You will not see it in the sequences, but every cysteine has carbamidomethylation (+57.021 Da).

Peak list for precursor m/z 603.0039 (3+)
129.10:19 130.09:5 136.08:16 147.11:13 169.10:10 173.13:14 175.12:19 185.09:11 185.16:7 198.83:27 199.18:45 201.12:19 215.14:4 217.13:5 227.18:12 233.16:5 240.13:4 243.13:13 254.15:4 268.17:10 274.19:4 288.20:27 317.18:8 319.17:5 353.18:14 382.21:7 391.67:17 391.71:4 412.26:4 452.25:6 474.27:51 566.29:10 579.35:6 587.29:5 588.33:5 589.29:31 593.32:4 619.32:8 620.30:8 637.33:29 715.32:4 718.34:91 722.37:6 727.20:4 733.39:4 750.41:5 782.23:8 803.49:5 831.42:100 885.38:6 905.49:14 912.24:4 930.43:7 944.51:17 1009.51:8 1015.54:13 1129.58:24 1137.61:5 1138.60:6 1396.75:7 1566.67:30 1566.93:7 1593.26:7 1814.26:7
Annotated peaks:
175.12 → y1 +R
288.20 → y2 +L
474.27 → y4 +GE
589.29 → y5 +N[Deamidated]
718.34 → y6 +E
831.42 → y7 +L
944.51 → y8 +L
1015.54 → y9 +A
1129.58 → y10 +N
1396.75 → y13 +PAV
227.18 → b2 +IL
579.35 → b6
733.39 → y14-H2O 2+
199.18 → a2
169.10 → int(PA)
185.09 → int(PS)
215.14 → int(LE-CO)
243.13 → int(LE)
268.17 → int(PAV)
353.18 → int(PSPA)
382.21 → int(PAVN)
452.25 → int(PSPAV)
566.29 → int(PSPAVN)
Proposed peptide: ILPSPAVNALLEN[Deamidated]GELR (confidence 0.99)
Modified residues: deamidation on N13
Formula: C80H135N21O26
Monoisotopic mass: 1805.9887 Da
Error: +0.6 ppm
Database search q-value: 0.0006
From protein: Uncharacterized protein (FUT82_07795, A0A0B7GPS7)
Location: 37-53

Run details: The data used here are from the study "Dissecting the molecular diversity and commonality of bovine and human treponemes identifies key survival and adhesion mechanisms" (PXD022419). Recorded for this sample: organism: Treponema phagedenis; material: cell pellet. Proteolysis was carried out with trypsin. Data acquired on Q Exactive.